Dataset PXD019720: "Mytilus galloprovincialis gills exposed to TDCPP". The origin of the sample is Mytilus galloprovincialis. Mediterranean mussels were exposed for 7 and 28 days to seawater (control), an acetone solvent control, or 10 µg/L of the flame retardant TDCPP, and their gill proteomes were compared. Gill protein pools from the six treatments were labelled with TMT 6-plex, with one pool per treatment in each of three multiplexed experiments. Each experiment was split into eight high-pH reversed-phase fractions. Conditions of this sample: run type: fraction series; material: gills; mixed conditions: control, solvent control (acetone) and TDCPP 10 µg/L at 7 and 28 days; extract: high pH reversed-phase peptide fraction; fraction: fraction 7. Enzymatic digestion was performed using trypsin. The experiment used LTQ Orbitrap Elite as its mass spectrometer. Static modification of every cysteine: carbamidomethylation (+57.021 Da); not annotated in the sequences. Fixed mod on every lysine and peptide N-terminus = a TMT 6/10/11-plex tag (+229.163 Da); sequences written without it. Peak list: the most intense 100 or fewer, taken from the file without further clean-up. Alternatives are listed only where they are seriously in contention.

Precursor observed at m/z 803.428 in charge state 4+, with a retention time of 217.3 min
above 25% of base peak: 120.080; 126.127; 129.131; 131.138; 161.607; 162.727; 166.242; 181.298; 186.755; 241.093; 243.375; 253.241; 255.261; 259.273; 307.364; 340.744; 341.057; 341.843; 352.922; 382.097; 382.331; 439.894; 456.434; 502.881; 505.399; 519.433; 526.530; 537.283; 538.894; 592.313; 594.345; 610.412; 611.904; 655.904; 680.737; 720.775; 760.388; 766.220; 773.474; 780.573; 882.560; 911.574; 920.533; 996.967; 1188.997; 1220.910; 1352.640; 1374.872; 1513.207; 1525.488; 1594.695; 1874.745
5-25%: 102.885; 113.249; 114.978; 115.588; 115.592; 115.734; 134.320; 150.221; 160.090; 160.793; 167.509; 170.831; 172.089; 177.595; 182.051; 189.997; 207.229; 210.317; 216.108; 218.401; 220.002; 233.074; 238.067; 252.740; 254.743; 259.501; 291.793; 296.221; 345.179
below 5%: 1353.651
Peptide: LPLGYFFGATAATGELADNHDIISMK (60%); none of these (40%)
Observed mass: 3209.683 Da
Fragment matches:
594.345  y3
610.412  b4
773.474  b5
920.533  b6
120.080  immonium F
126.127  reporter ion
129.131  reporter ion
131.138  reporter ion